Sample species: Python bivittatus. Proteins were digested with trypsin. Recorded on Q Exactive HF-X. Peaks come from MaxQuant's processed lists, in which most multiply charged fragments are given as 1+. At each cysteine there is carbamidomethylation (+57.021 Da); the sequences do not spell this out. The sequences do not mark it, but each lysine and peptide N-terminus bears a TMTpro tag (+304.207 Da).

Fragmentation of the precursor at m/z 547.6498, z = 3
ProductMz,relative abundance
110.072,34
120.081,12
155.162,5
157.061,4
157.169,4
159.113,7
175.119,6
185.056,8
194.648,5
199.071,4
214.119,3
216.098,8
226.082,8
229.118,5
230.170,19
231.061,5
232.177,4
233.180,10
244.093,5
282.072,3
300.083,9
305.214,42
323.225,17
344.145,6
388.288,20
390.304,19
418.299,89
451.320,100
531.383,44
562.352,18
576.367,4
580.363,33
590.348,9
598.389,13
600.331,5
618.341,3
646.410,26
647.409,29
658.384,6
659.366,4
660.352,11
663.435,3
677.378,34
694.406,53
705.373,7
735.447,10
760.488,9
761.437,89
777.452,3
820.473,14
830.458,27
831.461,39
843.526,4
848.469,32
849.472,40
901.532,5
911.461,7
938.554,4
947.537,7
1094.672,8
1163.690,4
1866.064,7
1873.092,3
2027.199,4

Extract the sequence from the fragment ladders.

The 3+ precursor ion, m/z 547.6498, has neutral mass 1639.928 Da.

The y-ion series, read from the C-terminus, with a start of 19.018 (water plus a proton):
y1 451.320: +432.302 = K(+304.21)
y2 580.363: +129.043 = E
y3 694.406: +114.043 = N
Whole peptide (MH+) minus the last y ion: 946.53 = a gap that this step does not resolve

The b ladder begins at 1.007 (a proton) and is read from the N-terminus:
b1 418.299: +417.292 = L/I with the terminal +304.21
b2 531.383: +113.084 = L/I
b3 646.410: +115.027 = D
b4 761.437: +115.027 = D
b5 848.469: +87.032 = S
b6 947.537: +99.068 = V
The gap from the last b ion to the whole peptide (MH+, less water) is 675.39, which corresponds to a gap that this step does not resolve

The peptide comes out as ILDDSVNEK, calculated mass 1639.928 Da. The steps do not tell L from I, so the letters chosen there are not shown by the ladders.

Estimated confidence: 0.99
Ions assigned: 214.119 = int VN | 216.098 = int NE-CO | 226.082 = int NE-H2O | 229.118 = int LD | 231.061 = int DD | 244.093 = int NE | 305.214 = cleaved tag | 344.145 = int LDD | 390.304 = a1 | 418.299 = b1 | 451.320 = y1 | 531.383 = b2 | 562.352 = y2-H2O | 580.363 = y2 | 646.410 = b3 | 677.378 = y3-NH3 | 694.406 = y3 | 761.437 = b4 | 820.473 = a5 | 830.458 = b5-H2O | 848.469 = b5 | 947.537 = b6